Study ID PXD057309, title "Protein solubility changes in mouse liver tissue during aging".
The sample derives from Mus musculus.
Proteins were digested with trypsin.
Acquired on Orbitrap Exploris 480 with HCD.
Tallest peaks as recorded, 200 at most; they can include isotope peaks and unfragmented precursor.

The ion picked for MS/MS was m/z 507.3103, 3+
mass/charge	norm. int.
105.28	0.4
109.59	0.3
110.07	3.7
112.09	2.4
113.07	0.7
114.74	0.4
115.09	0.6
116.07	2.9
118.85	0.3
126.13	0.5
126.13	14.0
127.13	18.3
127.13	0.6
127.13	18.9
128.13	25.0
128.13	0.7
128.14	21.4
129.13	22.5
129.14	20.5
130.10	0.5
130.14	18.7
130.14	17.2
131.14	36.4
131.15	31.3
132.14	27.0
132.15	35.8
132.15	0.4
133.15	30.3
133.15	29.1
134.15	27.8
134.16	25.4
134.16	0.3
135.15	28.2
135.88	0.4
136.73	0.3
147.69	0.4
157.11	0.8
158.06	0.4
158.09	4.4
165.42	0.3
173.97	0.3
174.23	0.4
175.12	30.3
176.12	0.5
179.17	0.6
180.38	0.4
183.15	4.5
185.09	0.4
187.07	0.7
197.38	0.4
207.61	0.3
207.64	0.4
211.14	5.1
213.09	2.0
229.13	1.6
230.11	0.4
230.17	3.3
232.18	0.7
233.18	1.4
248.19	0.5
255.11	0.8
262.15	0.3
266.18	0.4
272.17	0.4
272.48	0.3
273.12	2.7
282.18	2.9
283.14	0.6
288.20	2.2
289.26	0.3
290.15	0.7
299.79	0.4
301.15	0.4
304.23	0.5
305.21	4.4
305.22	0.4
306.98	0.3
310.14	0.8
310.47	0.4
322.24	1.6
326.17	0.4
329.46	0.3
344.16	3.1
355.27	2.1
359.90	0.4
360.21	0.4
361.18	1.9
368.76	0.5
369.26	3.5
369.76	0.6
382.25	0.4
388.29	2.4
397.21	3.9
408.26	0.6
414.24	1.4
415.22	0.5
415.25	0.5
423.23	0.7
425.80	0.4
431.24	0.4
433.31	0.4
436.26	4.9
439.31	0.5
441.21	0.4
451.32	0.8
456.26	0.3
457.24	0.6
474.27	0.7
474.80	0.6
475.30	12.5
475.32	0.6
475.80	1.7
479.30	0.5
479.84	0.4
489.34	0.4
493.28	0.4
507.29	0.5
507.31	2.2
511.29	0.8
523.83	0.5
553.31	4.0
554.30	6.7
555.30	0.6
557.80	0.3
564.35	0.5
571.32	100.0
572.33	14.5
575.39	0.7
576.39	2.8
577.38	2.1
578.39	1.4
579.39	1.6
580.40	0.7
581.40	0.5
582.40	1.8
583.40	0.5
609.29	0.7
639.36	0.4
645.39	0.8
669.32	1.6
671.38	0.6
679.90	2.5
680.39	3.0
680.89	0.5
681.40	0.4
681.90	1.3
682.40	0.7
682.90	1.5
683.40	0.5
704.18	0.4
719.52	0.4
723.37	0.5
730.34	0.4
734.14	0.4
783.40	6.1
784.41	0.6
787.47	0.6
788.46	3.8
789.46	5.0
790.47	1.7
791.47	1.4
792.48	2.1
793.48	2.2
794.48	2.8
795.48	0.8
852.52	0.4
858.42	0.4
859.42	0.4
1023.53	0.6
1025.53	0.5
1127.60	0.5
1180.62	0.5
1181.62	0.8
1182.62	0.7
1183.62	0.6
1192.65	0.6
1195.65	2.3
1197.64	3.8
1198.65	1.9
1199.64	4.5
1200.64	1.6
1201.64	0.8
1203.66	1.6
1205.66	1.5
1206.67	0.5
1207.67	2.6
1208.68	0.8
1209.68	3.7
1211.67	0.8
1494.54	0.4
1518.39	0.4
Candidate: (tmtpro)-K(tmtpro)PDPLADR
Match confidence: 0.90
Modifications: a TMTpro tag on the N-terminus and a TMTpro tag on K1; Molecular formula: C55[13C]14H116N14[15N]4O19; Monoisotopic mass: 1518.9015 Da; Matched intensity: 84%; Backbone bonds with an ion: 6 of 7; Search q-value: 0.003; Protein match: Solute carrier family 35 (UDP-N-acetylglucosamine (UDP-GlcNAc) transporter), member 3 (Slc35a3, E9Q3V2); Taxon: Mus musculus
Labelled peaks:
- 112.09: imm(R-17)
- 126.13: tag reporter
- 126.13: tag reporter
- 127.13: tag reporter
- 127.13: tag reporter
- 127.13: tag reporter
- 128.13: tag reporter
- 128.13: tag reporter
- 128.14: tag reporter
- 129.13: tag reporter
- 129.14: tag reporter
- 130.14: tag reporter
- 130.14: tag reporter
- 131.14: tag reporter
- 131.15: tag reporter
- 132.14: tag reporter
- 132.15: tag reporter
- 132.15: tag reporter
- 133.15: tag reporter
- 133.15: tag reporter
- 134.15: tag reporter
- 134.16: tag reporter
- 135.15: tag reporter
- 157.11: y1-18
- 158.09: y1-17
- 175.12: y1
- 176.12: y1 iso1
- 183.15: int PL-28
- 185.09: int PD-28
- 187.07: int AD
- 211.14: int PL
- 213.09: int PD
- 273.12: y2-17
- 282.18: int PLA
- 290.15: y2
- 305.21: tag ion
- 310.14: int PDP
- 326.17: int DPL
- 344.16: y3-17
- 361.18: y3
- 369.26: b1^2+
- 369.76: b1^2+ iso1
- 397.21: int DPLA
- 423.23: int PDPL
- 456.26: y4-18
- 457.24: y4-17
- 474.27: y4
- 475.30: b3^2+
- 475.80: b3^2+ iso1
- 507.31: precursor^3+
- 523.83: b4^2+
- 553.31: y5-18
- 554.30: y5-17
- 555.30: y5-17 iso1
- 571.32: y5
- 572.33: y5 iso1
- 609.29: int PDPLAD
- 669.32: y6-17
- 783.40: y7
- 784.41: y7 iso1